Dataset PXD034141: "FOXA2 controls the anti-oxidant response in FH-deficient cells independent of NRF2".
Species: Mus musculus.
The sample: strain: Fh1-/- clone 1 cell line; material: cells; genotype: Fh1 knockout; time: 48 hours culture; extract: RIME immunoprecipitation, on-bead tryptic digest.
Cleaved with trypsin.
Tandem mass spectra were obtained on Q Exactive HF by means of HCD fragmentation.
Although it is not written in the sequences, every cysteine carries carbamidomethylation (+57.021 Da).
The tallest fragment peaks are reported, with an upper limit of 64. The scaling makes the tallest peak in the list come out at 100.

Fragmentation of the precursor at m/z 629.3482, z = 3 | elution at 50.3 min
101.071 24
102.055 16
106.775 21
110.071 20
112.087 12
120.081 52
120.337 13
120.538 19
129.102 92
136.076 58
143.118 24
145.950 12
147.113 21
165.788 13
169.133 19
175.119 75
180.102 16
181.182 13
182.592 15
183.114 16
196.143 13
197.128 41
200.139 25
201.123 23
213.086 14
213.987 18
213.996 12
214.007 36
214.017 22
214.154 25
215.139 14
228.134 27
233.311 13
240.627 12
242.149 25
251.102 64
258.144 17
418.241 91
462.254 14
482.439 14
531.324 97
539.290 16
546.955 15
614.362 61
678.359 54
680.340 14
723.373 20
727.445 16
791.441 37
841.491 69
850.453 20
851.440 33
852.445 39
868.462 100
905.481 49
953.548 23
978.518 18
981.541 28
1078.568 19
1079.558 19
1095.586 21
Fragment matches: y1 +R = 175.119 | y4 +GSV = 418.241 | y5 +I = 531.324 | y6 +M(+15.99) = 678.359 | y7 +L = 791.441 | y8 +N = 905.481 | b2 +QI = 242.149 | b9 = 868.462 | b10 +I = 981.541 | b11 +N = 1095.586 | y6-CH4SO = 614.362 | y7-CH4SO = 727.445 | y8-CH4SO = 841.491 | b7-NH3 = 723.373 | b9-H2O = 850.453 | b9-NH3 = 851.440 | b11-NH3 = 1078.568 | b11-H2O^2 = 539.290 | a1 = 101.071 | a2 = 214.154 | a10 = 953.548 | internal IGS = 258.144 | R-NH3 immonium = 112.087
Putative peptide: QISRPSAAGINLM(+15.99)IGSVR
Conf.: probable, 90%
From protein: ATP-dependent RNA helicase A (Dhx9, O70133) | Location: 1138-1155 | Observed mass: 1885.023 Da | Residues the ladder does not order: Q1-I2, S3-G9, G15-V17